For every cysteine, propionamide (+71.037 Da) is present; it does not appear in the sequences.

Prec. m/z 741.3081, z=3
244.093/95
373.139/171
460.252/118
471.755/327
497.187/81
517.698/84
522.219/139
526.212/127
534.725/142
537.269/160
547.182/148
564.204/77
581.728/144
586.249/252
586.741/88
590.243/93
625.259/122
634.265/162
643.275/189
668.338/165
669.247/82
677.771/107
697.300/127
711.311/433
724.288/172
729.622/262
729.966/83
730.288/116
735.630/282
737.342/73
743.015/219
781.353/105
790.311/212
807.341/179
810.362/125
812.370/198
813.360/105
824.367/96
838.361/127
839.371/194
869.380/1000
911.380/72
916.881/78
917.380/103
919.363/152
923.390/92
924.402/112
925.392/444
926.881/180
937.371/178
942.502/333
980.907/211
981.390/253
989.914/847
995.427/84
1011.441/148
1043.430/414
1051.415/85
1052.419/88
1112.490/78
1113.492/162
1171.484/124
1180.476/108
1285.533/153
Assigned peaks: b2+ (244.093) | b3+ (373.139) | b8-NH3++ (517.698) | y8++ (522.219) | b8++ (526.212) | y4+ (537.269) | b4+ (547.182) | b9-NH3++ (581.728) | y9++ (586.249) | b9++ (590.243) | y10-H2O++ (634.265) | y10++ (643.275) | y5+ (711.311) | parent-NH3+++ (735.630) | b6+ (790.311) | y6+ (812.370) | y13++ (838.361) | y7+ (869.380) | y14-NH3++ (916.881) | y14-NH3++ isotope (917.380) | b7-H2O+ (919.363) | y14++ (925.392) | b7+ (937.371) | y15-H2O++ (980.907) | y15-NH3++ (981.390) | y15++ (989.914) | y8+ (1043.430) | b8+ (1051.415) | b8+ isotope (1052.419) | y9+ (1171.484) | y10+ (1285.533)
Likeliest peptide: DQECDKFNQCGTCNEFK (prob. 99%)
Formula: C90H136N26O34S3 | Protein match: Cathepsin Z (CTSZ, Q9UBR2) | Neutral mass: 2220.902 Da | Order not fixed by the main ion series: D1-Q2, D5-K6, N14-K17

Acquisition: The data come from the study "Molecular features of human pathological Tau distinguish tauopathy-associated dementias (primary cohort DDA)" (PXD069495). The analysed material came from Homo sapiens. Sample conditions: material: cerebral cortex; clinical group: Alzheimer disease; extract: sarkosyl-insoluble fraction. Enzyme used for proteolysis: trypsin. The experiment used timsTOF Pro as its mass spectrometer.